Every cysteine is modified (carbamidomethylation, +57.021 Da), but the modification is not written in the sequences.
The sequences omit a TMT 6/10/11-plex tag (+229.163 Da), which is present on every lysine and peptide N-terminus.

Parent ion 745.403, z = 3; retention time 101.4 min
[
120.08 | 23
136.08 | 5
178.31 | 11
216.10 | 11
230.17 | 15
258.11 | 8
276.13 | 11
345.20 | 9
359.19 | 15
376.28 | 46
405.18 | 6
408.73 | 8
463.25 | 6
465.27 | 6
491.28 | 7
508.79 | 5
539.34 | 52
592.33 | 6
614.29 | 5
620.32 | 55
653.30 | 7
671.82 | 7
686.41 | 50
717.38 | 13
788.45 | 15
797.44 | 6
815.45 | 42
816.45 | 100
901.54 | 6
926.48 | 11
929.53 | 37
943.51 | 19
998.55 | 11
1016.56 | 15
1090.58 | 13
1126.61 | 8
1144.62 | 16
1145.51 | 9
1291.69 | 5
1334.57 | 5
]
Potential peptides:
1. FNEPVLSQFQEFYK 99%
Modifications: only the fixed ones
Molecular formula: C101[13C]8H158N20[15N]2O28
Monoisotopic mass: 2233.1825 Da
Cleavages seen: 12 of 13
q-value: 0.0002
Observed mass: 2233.187 Da
Peak assignments: 120.08 F immonium; 136.08 Y immonium; 216.10 SQ internal; 230.17 intact tag; 258.11 QE internal; 276.13 QF internal; 376.28 y1; 405.18 FQE internal; 463.25 y5-H2O^2; 491.28 b2; 539.34 y2; 592.33 a3; 620.32 b3; 686.41 y3; 717.38 b4; 788.45 a5; 797.44 y4-H2O; 815.45 y4; 816.45 b5; 901.54 a6; 926.48 y5-NH3; 929.53 b6; 943.51 y5; 998.55 b7-H2O; 1016.56 b7; 1090.58 y6; 1126.61 b8-H2O; 1144.62 b8; 1291.69 b9

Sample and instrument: organism=Arabidopsis thaliana. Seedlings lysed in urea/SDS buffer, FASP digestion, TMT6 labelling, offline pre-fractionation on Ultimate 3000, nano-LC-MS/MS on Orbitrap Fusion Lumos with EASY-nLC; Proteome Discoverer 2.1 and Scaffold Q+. Cleaved with trypsin. Spectra were acquired by HCD fragmentation; the instrument was Orbitrap Fusion Lumos.